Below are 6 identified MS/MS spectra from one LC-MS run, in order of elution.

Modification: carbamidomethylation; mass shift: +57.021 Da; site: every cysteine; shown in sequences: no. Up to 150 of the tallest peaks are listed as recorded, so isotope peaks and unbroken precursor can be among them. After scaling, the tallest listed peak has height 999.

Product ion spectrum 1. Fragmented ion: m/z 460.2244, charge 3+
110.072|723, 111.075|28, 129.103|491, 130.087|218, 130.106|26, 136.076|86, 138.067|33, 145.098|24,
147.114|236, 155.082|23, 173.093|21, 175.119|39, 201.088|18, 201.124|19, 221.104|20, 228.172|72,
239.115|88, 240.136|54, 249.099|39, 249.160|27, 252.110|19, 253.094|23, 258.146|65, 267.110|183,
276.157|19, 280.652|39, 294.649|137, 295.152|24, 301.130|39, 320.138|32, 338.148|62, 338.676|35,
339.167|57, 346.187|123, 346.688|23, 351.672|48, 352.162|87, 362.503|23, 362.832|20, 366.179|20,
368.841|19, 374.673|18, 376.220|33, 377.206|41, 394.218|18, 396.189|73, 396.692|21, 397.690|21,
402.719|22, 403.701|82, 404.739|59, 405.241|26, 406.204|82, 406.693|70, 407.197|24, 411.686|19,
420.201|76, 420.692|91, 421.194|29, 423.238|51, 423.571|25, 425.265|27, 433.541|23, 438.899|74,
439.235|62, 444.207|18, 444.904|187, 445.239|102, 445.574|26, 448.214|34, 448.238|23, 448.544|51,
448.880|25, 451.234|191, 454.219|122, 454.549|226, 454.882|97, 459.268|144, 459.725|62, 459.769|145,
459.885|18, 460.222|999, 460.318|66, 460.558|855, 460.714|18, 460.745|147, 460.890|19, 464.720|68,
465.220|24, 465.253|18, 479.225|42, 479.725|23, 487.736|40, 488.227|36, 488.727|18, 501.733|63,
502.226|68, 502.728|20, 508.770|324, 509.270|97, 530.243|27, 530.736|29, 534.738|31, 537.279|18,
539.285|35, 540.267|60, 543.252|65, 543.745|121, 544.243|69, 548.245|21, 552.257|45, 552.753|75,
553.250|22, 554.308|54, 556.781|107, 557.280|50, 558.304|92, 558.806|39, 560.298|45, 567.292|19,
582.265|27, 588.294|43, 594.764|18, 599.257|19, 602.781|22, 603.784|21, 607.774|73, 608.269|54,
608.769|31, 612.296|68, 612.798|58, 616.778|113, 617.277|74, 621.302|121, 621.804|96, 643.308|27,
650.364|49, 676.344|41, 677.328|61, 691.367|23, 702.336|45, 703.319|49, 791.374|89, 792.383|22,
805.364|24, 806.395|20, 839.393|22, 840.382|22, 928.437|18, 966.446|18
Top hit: HEALHNHYTQ(+0.98)K
Match confidence: very likely, 95%
Next best: -
Modified residues: deamidation on Q10; Cleavages seen: 10 of 10; Order not shown by the fragments: none
Identified fragments: 110.072 imm H, 111.075 imm H 13C, 129.103 y1-H2O, 130.087 y1-NH3, 130.106 y1-H2O 13C, 136.076 imm Y, 147.114 y1, 173.093 int. EA-CO, 201.088 int. EA, 239.115 a2, 249.099 b2-H2O, 252.110 int. HN, 258.146 y2-H2O, 267.110 b2, 276.157 y2, 294.649 b5++, 295.152 b5++ 13C, 301.130 int. HY, 320.138 b3-H2O, 338.148 b3, 339.167 y5++, 351.672 b6++, 377.206 y3, 396.189 y6++, 396.692 y6++ 13C, 411.686 b7-NH3++, 420.201 b7++, 423.238 a4, 451.234 b4, 454.219 prec-H2O+++, 454.549 prec-NH3+++, 454.882 prec-NH3+++ 13C, 460.222 prec+++, 460.558 prec+++ 13C, 460.890 prec+++ 13C2, 464.720 y7++, 465.220 y7++ 13C, 501.733 b8++, 540.267 y4, 543.252 b9-H2O++, 543.745 b9-NH3++, 544.243 b9-NH3++ 13C, 552.257 b9++, 556.781 y9++, 557.280 y9++ 13C, 560.298 a5, 588.294 b5, 607.774 b10-H2O++, 612.296 y10-H2O++, 612.798 y10-H2O++ 13C, 616.778 b10++, 617.277 b10++ 13C, 621.302 y10++, 621.804 y10++ 13C, 677.328 y5, 702.336 b6, 791.374 y6, 792.383 y6 13C, 839.393 b7, 928.437 y7

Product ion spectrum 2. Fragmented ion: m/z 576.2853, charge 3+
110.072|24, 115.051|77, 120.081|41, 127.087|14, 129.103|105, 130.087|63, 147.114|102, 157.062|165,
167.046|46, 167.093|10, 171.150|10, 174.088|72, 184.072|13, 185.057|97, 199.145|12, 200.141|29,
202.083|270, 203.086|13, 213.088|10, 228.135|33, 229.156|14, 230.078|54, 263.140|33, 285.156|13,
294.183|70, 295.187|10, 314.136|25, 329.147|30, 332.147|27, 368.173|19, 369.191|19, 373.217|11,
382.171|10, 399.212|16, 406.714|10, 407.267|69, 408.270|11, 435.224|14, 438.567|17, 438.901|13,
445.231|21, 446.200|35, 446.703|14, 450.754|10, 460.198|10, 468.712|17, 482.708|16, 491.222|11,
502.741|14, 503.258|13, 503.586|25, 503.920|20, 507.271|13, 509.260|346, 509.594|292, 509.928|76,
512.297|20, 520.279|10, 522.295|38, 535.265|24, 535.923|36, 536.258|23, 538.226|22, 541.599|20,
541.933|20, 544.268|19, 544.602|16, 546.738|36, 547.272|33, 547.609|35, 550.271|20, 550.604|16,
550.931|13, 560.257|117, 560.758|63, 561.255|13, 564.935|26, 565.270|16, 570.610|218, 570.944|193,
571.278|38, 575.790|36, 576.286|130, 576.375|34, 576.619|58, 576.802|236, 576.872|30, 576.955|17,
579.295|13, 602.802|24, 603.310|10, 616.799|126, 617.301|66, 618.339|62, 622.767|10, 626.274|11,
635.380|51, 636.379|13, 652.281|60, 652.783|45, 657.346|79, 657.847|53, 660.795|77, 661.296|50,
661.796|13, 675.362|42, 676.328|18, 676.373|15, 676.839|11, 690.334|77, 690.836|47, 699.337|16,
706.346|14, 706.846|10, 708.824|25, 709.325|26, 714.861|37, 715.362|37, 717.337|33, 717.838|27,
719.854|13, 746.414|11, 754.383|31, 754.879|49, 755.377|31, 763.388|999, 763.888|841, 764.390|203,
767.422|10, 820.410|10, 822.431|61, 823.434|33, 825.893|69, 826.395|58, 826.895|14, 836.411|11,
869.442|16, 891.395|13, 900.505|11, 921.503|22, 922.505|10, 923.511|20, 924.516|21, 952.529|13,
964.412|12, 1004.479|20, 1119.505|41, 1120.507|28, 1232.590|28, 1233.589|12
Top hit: SNPDRPCHQIDLFK
Match confidence: near certain, 99%
Next best: -
Modified residues: only the fixed ones; Cleavages seen: 12 of 13; Order not shown by the fragments: P6-C7
Identified fragments: 110.072 imm H, 120.081 imm F, 129.103 y1-H2O, 130.087 y1-NH3, 147.114 y1, 174.088 a2, 184.072 b2-H2O, 185.057 b2-NH3, 202.083 b2, 203.086 b2 13C, 213.088 int. PD, 294.183 y2, 295.187 y2 13C, 369.191 int. PDR, 373.217 y6-H2O++, 407.267 y3, 408.270 y3 13C, 450.754 y7++, 482.708 b8++, 509.260 y12+++, 509.594 y12+++ 13C, 509.928 y12+++ 13C2, 522.295 y4, 538.226 b9-NH3++, 546.738 b9++, 547.272 y13+++, 547.609 y13+++ 13C, 570.610 prec-NH3+++, 570.944 prec-NH3+++ 13C, 571.278 prec-NH3+++ 13C2, 576.286 prec+++, 576.619 prec+++ 13C, 576.955 prec+++ 13C2, 579.295 y9++, 626.274 int. PDRPC, 635.380 y5, 636.379 y5 13C, 652.281 b11-NH3++, 652.783 b11-NH3++ 13C, 657.346 y10++, 657.847 y10++ 13C, 660.795 b11++, 661.296 b11++ 13C, 661.796 b11++ 13C2, 706.346 y11-NH3++, 706.846 y11-NH3++ 13C, 708.824 b12-NH3++, 709.325 b12-NH3++ 13C, 714.861 y11++, 715.362 y11++ 13C, 717.337 b12++, 717.838 b12++ 13C, 746.414 y6-NH3, 754.383 y12-H2O++, 754.879 y12-NH3++, 755.377 y12-NH3++ 13C, 763.388 y12++, 763.888 y12++ 13C, 764.390 y12++ 13C2, 820.410 y13++, 900.505 y7, 964.412 b8

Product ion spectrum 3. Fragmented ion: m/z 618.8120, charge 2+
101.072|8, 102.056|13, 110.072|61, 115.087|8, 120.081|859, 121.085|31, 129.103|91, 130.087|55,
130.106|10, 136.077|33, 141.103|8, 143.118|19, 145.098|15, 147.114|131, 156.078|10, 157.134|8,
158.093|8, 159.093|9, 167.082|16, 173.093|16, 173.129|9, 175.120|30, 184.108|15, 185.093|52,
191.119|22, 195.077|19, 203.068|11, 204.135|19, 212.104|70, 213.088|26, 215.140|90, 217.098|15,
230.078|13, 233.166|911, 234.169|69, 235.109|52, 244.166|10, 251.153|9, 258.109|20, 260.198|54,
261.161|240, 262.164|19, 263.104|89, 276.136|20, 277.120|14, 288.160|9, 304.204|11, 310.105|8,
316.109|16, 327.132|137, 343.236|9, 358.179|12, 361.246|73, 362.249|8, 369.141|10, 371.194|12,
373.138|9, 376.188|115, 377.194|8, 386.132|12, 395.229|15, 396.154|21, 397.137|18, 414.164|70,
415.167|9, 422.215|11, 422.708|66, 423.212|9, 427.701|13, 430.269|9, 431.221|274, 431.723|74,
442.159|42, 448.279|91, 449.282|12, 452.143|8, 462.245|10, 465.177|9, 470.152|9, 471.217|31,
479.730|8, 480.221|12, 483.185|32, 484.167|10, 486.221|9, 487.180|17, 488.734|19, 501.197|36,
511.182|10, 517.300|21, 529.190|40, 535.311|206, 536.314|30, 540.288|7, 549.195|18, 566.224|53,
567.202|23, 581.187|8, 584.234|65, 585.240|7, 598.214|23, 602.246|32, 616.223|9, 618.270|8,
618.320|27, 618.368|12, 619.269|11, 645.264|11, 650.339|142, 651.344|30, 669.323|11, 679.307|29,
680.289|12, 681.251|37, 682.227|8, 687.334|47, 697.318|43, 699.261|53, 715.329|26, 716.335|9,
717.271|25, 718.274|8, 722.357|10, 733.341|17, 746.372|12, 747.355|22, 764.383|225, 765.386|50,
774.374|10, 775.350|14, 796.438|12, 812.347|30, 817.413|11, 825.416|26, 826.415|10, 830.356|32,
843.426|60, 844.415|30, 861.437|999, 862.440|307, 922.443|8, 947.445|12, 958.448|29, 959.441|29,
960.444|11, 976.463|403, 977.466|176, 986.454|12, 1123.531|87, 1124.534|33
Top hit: LFDPNDSSTLK
Match confidence: near certain, 99%
Next best: -
Modified residues: none; Cleavages seen: 10 of 10; Order not shown by the fragments: none
Identified fragments: 120.081 imm F, 121.085 imm F 13C, 129.103 y1-H2O, 130.087 y1-NH3, 130.106 y1-H2O 13C, 147.114 y1, 184.108 int. PN-CO, 185.093 int. DP-CO, 203.068 int. DS, 212.104 int. PN, 213.088 int. DP, 215.140 int. TL, 230.078 int. ND, 233.166 a2, 234.169 a2 13C, 235.109 int. FD-CO, 260.198 y2, 261.161 b2, 262.164 b2 13C, 263.104 int. FD, 327.132 int. DPN, 343.236 y3-H2O, 358.179 b3-H2O, 361.246 y3, 362.249 y3 13C, 376.188 b3, 377.194 b3 13C, 414.164 int. PNDS, 415.167 int. PNDS 13C, 422.215 y8-H2O++, 422.708 y8-NH3++, 423.212 y8-NH3++ 13C, 430.269 y4-H2O, 431.221 y8++, 431.723 y8++ 13C, 442.159 int. DPND, 448.279 y4, 449.282 y4 13C, 479.730 y9-H2O++, 480.221 y9-NH3++, 488.734 y9++, 501.197 int. PNDSS, 517.300 y5-H2O, 535.311 y5, 536.314 y5 13C, 602.246 int. PNDSST, 650.339 y6, 651.344 y6 13C, 746.372 y7-H2O, 747.355 y7-NH3, 764.383 y7, 765.386 y7 13C, 843.426 y8-H2O, 844.415 y8-NH3, 861.437 y8, 862.440 y8 13C, 958.448 y9-H2O, 976.463 y9, 977.466 y9 13C, 1123.531 y10, 1124.534 y10 13C

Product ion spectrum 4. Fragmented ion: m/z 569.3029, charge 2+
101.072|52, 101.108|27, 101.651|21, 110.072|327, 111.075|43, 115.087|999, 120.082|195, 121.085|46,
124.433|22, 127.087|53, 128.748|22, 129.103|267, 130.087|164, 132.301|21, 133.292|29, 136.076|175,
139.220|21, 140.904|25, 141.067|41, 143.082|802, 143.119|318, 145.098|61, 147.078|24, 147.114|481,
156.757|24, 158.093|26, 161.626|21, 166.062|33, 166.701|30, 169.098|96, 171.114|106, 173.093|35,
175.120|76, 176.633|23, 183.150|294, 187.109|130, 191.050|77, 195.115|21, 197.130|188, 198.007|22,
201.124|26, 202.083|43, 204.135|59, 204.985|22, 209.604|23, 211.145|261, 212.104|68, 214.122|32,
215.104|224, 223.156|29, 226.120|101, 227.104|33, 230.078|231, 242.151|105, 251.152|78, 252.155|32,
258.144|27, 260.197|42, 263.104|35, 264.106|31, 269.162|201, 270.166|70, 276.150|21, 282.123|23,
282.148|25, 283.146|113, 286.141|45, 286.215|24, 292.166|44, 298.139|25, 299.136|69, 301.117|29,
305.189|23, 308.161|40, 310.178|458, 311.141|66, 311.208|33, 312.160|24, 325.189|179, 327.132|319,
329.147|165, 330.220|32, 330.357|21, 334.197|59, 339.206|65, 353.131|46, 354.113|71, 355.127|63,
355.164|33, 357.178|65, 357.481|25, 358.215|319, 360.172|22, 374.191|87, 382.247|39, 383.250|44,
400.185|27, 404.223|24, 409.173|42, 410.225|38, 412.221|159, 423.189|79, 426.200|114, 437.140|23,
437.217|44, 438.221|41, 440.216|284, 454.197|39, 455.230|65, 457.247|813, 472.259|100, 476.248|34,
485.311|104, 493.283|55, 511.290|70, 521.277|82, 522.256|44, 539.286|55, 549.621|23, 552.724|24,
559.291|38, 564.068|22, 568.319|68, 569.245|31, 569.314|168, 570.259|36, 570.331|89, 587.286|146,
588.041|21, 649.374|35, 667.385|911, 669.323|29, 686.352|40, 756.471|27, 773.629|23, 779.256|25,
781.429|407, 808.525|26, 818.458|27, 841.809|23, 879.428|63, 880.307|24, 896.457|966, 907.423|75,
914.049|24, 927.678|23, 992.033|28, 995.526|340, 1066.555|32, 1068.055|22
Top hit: AAVDNPIFYK
Match confidence: near certain, 99%
Next best: -
Modified residues: none; Cleavages seen: 8 of 9; Order not shown by the fragments: P6-I7
Identified fragments: 101.108 imm K, 115.087 a2, 120.082 imm F, 121.085 imm F 13C, 129.103 y1-H2O, 130.087 y1-NH3, 136.076 imm Y, 143.082 b2, 143.119 int. AV-CO, 147.114 y1, 171.114 int. AV, 183.150 int. PI-CO, 187.109 int. VD-CO, 202.083 int. DN-CO, 211.145 int. PI, 212.104 int. NP, 215.104 int. VD, 230.078 int. DN, 242.151 b3, 283.146 int. FY-CO, 286.141 int. AVD, 292.166 y2-H2O, 310.178 y2, 311.141 int. FY, 325.189 int. NPI, 327.132 int. DNP, 329.147 int. VDN, 334.197 y5++, 357.178 b4, 358.215 int. PIF, 400.185 int. AVDN, 426.200 int. VDNP, 440.216 y3-NH3, 454.197 b5-NH3, 457.247 y3, 472.259 int. NPIF, 521.277 int. PIFY, 667.385 y5, 781.429 y6, 879.428 y7-NH3, 896.457 y7, 995.526 y8, 1066.555 y9

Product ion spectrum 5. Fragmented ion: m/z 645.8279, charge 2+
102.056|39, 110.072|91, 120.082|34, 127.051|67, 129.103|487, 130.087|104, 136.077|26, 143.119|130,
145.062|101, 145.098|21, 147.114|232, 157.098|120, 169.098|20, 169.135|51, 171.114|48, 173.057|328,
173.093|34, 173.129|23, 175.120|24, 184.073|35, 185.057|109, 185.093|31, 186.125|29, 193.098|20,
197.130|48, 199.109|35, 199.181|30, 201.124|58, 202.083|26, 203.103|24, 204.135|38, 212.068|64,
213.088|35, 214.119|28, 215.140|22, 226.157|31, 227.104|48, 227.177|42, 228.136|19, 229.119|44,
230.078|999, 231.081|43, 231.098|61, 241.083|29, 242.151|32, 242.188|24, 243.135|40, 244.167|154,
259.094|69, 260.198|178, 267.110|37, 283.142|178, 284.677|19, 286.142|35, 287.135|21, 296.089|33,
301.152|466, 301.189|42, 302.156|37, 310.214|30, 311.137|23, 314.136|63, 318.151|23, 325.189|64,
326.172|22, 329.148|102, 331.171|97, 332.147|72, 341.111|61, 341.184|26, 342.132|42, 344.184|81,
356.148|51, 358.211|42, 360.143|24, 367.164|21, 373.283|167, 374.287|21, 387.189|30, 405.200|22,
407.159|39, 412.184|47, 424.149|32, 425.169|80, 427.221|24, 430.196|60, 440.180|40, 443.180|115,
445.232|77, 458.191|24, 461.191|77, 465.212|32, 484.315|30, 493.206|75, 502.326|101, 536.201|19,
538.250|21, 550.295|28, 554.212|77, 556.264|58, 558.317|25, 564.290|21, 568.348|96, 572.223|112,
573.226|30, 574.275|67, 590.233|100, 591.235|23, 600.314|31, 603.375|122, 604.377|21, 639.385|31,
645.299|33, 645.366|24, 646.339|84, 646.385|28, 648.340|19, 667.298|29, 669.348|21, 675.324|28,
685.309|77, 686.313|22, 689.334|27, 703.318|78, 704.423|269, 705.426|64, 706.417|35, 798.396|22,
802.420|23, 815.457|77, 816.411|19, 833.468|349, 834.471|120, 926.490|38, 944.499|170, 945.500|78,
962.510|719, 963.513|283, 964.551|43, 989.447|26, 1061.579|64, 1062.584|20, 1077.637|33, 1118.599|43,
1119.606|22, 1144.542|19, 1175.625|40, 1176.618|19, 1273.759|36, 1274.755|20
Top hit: N(+0.98)GGVEETTELLK
Match confidence: near certain, 99%
Next best: -
Modified residues: deamidation on N1; Cleavages seen: 11 of 11; Order not shown by the fragments: none
Identified fragments: 102.056 imm E, 129.103 y1-H2O, 130.087 y1-NH3, 145.062 a2, 147.114 y1, 157.098 int. GV, 173.057 b2, 185.093 int. TT-H2O, 199.181 int. LL-CO, 201.124 int. VE-CO, 202.083 a3, 203.103 int. TT, 212.068 b3-H2O, 213.088 int. ET-H2O, 214.119 int. GGV, 215.140 int. EL-CO, 227.177 int. LL, 229.119 int. VE, 230.078 b3, 231.081 b3 13C, 231.098 int. ET, 241.083 int. EE-H2O, 242.188 y2-H2O, 243.135 int. EL, 259.094 int. EE, 260.198 y2, 286.142 int. GVE, 301.152 a4, 302.156 a4 13C, 311.137 b4-H2O, 314.136 int. ETT-H2O, 326.172 int. TEL-H2O, 329.148 b4, 332.147 int. ETT, 342.132 int. EET-H2O, 344.184 int. TEL, 360.143 int. EET, 373.283 y3, 374.287 y3 13C, 430.196 a5, 440.180 b5-H2O, 445.232 int. TTEL, 458.191 b5, 461.191 int. EETT, 484.315 y4-H2O, 502.326 y4, 603.375 y5, 604.377 y5 13C, 704.423 y6, 705.426 y6 13C, 815.457 y7-H2O, 833.468 y7, 834.471 y7 13C, 944.499 y8-H2O, 945.500 y8-H2O 13C, 962.510 y8, 963.513 y8 13C, 1061.579 y9, 1062.584 y9 13C, 1118.599 y10, 1119.606 y10 13C, 1144.542 b11, 1175.625 y11, 1176.618 y11 13C

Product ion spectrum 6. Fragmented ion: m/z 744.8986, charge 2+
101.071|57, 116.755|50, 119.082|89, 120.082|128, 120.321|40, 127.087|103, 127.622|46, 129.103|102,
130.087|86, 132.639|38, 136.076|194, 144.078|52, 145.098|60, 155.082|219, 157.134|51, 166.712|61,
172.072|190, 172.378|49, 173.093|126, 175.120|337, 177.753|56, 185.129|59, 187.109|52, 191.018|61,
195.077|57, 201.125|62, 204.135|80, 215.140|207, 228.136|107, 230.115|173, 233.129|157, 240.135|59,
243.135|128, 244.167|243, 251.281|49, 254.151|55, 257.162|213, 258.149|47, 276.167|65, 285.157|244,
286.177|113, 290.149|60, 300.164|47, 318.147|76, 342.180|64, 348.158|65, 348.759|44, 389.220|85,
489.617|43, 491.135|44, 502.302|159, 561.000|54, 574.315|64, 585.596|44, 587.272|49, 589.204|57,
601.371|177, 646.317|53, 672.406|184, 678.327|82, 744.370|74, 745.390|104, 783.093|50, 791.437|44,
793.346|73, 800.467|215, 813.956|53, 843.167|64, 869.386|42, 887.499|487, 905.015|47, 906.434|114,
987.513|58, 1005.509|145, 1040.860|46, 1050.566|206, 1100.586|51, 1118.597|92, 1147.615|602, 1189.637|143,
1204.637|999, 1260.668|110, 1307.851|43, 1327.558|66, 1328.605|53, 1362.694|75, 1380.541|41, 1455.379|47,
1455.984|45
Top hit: (+43.01)-GAIGPYSQAVLVDR
Match confidence: near certain, 99%
Next best: -
Modified residues: carbamylation on the N-terminus; Cleavages seen: 12 of 13; Order not shown by the fragments: G1-A2
Identified fragments: 101.071 imm Q, 127.087 int. GP-CO, 136.076 imm Y, 144.078 a2, 155.082 int. GP, 157.134 int. AI-CO, 172.072 b2, 175.120 y1, 185.129 int. AI, 257.162 a3, 285.157 b3, 290.149 y2, 318.147 int. GPY, 342.180 b4, 348.158 int. PYS, 389.220 y3, 502.302 y4, 574.315 y10++, 601.371 y5, 672.406 y6, 800.467 y7, 887.499 y8, 1050.566 y9, 1100.586 b11, 1147.615 y10, 1204.637 y11
Probable second peptide in the scan: TQAALVLDCLETR (2+, m/z 745.39): 230.115 b2, 276.167 y2, 678.327 y5, 906.434 y7, 1005.509 y8, 1118.597 y9, 1189.637 y10, 1260.668 y11

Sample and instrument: The sample is from Homo sapiens. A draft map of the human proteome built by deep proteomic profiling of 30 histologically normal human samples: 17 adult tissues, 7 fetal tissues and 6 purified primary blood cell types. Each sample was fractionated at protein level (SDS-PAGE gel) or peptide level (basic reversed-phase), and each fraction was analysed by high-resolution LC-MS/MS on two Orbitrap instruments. Sample details: clinical group: histologically normal; time: adult; material: liver; extract: basic reversed-phase peptide fractionation; method: basic reversed-phase fractionation, LTQ Orbitrap Velos; fraction: 07. Fragmentation type: HCD.